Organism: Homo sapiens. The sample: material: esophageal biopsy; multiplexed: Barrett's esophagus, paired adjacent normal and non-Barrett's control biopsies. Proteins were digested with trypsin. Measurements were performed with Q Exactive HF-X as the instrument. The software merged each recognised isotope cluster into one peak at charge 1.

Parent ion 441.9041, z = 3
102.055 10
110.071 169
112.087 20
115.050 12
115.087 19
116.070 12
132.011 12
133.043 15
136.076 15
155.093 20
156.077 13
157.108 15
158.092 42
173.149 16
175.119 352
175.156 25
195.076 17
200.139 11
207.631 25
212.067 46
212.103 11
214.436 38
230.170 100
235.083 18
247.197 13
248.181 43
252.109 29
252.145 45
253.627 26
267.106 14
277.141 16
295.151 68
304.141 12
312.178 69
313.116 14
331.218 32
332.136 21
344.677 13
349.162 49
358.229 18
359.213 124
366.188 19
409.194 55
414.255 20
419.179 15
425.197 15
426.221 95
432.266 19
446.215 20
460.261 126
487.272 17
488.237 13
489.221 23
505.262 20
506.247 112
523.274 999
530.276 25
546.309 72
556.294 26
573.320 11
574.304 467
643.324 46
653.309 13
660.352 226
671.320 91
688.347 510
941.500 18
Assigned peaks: 175.119 y1 +R | 312.178 y2 +H | 426.221 y3 +N | 523.274 y4 +P | 359.213 b1 +(tmt)-E | 460.261 b2 +T | 574.304 b3 +N | 688.347 b4 +N | 157.108 y1-H2O | 158.092 y1-NH3 | 295.151 y2-NH3 | 409.194 y3-NH3 | 505.262 y4-H2O | 506.247 y4-NH3 | 253.627 y4-NH3++ | 556.294 b3-H2O | 671.320 b4-NH3 | 331.218 a1 | 432.266 a2 | 546.309 a3 | 660.352 a4 | 212.103 internal PN | 252.109 internal NH | 349.162 internal PNH | 102.055 immonium E | 110.071 immonium H | 112.087 immonium R-NH3 | 230.170 intact tag
Candidates:
1. (tmt)-ETNNIPNHR, probability 0.99
Molecular formula: C52[13C]4H91N18[15N]O18
Calculated mass: 1322.6894 Da
Backbone bonds with an ion: 8 of 8
Protein: Pleckstrin homology domain-containing family A member 5 (PLEKHA5, Q9HAU0)
Taxon: Homo sapiens
Precursor neutral mass: 1322.690 Da
Residues whose order the peaks leave open: none